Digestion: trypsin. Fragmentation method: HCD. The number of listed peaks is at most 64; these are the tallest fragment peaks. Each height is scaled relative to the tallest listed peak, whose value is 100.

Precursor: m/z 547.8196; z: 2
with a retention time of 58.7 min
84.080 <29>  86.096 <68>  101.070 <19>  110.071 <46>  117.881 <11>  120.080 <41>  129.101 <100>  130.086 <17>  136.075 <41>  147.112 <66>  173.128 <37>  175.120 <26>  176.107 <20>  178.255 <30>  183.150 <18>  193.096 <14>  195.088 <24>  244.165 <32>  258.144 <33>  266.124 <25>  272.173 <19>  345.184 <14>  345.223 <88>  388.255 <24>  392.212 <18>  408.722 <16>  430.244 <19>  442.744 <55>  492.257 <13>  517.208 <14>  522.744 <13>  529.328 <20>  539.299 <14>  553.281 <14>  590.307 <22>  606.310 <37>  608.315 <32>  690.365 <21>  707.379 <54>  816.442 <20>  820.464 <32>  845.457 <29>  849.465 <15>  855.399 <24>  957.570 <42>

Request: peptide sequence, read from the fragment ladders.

The precursor at m/z 547.8196, charge 2+, has a neutral mass of 1093.625 Da.

y ions, from the C-terminus, starting at water plus a proton (19.018):
y1 147.112: +128.094 = K
y3 388.255: +241.143 = a mass that would fit L/I + Q
y(n) 957.570: +569.315 = unidentified residues
Taking the last y ion from MH+ leaves 137.06 = H

b ions in order from the N-terminus, measured from a proton (1.007):
b2 195.088: +194.081 = a mass that would fit G + H
b3 266.124: +71.036 = A
b(n) 608.315: +342.191 = a mass that would fit R + W
b(n) 707.379: +99.064 = V
b(n) 820.464: +113.085 = L/I
End of the b ladder to MH+ - H2O: 256.16 = a mass that would fit K + Q

Across the two ladders, b 195.088 to the complement of y 957.570: 57.02 = G
Across the two ladders, b 820.464 to the complement of y 147.112: 128.06 = Q

These steps get as far as HGA<gap 342.191>VLQK, leaving the gaps open. Mass does not tell L from I, so L stands for either.

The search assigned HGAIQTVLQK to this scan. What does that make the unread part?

IQT accounts for the 342.191 gap (calc. 342.190).
The peptide's calculated mass is 1093.624 Da.

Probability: 0.99
Ions assigned:
84.08  immonium K-NH3
86.10  immonium L/I
101.07  immonium Q
110.07  immonium H
129.10  y1-H2O
130.09  y1-NH3
147.11  y1
195.09  b2
258.14  y2-NH3
266.12  b3
345.18  b7-H2O++
388.26  y3
539.30  p-NH3++
590.31  b6-H2O
608.32  b6
690.37  b7-NH3
707.38  b7
820.46  b8
957.57  y9